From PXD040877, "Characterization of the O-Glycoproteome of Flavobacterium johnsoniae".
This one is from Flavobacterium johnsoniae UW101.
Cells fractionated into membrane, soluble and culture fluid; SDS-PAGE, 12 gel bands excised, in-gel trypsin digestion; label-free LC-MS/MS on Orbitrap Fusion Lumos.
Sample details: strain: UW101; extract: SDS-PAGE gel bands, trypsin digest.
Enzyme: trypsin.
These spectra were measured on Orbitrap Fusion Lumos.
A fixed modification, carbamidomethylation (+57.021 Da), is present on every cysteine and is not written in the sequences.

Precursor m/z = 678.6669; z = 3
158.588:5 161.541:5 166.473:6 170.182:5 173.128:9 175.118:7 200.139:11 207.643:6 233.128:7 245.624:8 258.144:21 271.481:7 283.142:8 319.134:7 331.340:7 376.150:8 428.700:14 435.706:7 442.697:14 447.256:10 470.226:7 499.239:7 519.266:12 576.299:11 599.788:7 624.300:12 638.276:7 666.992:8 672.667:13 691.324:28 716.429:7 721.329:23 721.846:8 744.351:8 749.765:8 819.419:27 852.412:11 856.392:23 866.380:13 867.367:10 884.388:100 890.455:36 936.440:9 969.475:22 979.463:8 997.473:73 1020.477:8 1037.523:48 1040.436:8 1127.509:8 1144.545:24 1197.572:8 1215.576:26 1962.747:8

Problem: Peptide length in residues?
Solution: 17 amino acid residues.

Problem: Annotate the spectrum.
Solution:
  447.256 y4
  576.299 y5 +E
  691.324 y6 +D
  819.419 y7 +K
  890.455 y8 +A
  1037.523 y9 +F
  519.266 y9(2+)
  721.329 b6
  884.388 b7 +Y
  442.697 b7(2+)
  997.473 b8 +I
  499.239 b8(2+)
  1144.545 b9 +F
  1215.576 b10 +A
  258.144 y2-NH3
  866.380 b7-H2O
  867.367 b7-NH3
  979.463 b8-H2O
  1127.509 b9-NH3
  1197.572 b10-H2O
  856.392 a7
  969.475 a8
  672.667 p-H2O(3+)
  200.139 int AK

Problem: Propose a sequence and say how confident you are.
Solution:
1. QSRDFSYIFAKDEATQK (very high)

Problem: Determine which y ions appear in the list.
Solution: y4, y5, y6, y7, y8 and y9.

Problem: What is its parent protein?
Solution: Pyrrolo-quinoline quinone repeat domain-containing protein (Fjoh_0237, A5FNF3), residues 569 to 585.

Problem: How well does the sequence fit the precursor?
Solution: The calculated m/z is 678.6691, so the error is -3.2 ppm.